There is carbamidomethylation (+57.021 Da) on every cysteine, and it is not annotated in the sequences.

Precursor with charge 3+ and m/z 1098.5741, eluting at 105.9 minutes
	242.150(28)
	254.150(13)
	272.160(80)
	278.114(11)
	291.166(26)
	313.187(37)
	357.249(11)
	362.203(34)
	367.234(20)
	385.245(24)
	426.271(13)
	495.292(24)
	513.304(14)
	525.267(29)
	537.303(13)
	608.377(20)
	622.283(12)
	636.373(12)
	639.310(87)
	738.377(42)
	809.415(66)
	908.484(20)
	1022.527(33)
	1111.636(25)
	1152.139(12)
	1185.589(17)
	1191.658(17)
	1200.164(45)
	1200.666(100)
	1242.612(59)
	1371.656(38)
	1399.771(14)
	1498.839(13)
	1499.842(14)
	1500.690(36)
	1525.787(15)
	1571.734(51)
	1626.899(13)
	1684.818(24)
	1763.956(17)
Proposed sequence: AFDNYNAVPPATGIVHQVNLEYLASVVHVR
Certainty: low
Precursor neutral mass: 3292.700 Da
Explained peaks: 513.304 is y9-H2O++; 1191.658 is y22-NH3++; 1200.164 is y22++; 1200.666 is y22++ 13C; 1399.771 is y12; 1498.839 is y13; 1499.842 is y13 13C; 1626.899 is y14; 1763.956 is y15
Apparently also in the isolation window: SIALQLAEEGYNVAVNYAGSK, charge 2, m/z 1099.06; its peaks: 272.160 is b3; 291.166 is y3; 362.203 is y4; 385.245 is b4; 525.267 is y5; 639.310 is y6; 738.377 is y7; 809.415 is y8; 908.484 is y9; 1022.527 is y10; 1185.589 is y11; 1242.612 is y12; 1371.656 is y13; 1500.690 is y14; 1571.734 is y15; 1684.818 is y16

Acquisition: Origin (species): Staphylococcus aureus. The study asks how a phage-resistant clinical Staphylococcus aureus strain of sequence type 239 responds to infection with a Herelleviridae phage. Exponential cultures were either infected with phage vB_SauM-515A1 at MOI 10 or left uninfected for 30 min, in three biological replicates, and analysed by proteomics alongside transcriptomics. Conditions of this sample: strain: SA191REV (sequence type 239); material: cells; medium: LB. Proteins were digested with trypsin. Note that the instrument was Q Exactive HF.